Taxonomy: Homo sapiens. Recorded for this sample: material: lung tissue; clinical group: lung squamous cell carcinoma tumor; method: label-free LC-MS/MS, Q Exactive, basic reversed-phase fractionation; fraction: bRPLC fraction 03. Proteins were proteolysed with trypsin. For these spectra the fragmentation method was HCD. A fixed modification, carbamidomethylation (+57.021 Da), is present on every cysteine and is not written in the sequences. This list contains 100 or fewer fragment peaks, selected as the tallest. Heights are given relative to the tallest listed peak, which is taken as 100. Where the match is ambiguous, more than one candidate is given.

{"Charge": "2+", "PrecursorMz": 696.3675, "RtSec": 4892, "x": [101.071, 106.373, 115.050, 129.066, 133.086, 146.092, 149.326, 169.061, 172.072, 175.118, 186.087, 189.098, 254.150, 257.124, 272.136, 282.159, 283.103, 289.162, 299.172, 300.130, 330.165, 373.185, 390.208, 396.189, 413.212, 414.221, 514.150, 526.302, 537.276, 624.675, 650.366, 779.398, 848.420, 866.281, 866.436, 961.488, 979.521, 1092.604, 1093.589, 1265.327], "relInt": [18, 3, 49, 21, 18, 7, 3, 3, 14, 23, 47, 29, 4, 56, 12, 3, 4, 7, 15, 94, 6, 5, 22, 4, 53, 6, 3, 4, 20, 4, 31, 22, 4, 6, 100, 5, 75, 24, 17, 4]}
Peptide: (carb)-AGQLLSELFTNR
ID confidence: more likely than not
Lower-ranked matches: (carb)-AGQLISELFTNR (less likely)
Measured neutral mass: 1390.720 Da
Peak assignments (top candidate):
| m/z | ion |
|---|---|
| 175.118 | y(1) +R |
| 289.162 | y(2) +N |
| 390.208 | y(3) +T |
| 537.276 | y(4) +F |
| 650.366 | y(5) +L |
| 779.398 | y(6) +E |
| 866.436 | y(7) +S |
| 979.521 | y(8) +L |
| 1092.604 | y(9) +L |
| 115.050 | b(1) +(carb)-A |
| 172.072 | b(2) +G |
| 300.130 | b(3) +Q |
| 413.212 | b(4) +L |
| 526.302 | b(5) +L |
| 373.185 | y(3)-17 |
| 848.420 | y(7)-18 |
| 283.103 | b(3)-17 |
| 396.189 | b(4)-17 |
| 272.136 | a(3) |
| 186.087 | internal GQ |
| 299.172 | internal GQL |
| 330.165 | internal LSE |
| 101.071 | immonium Q |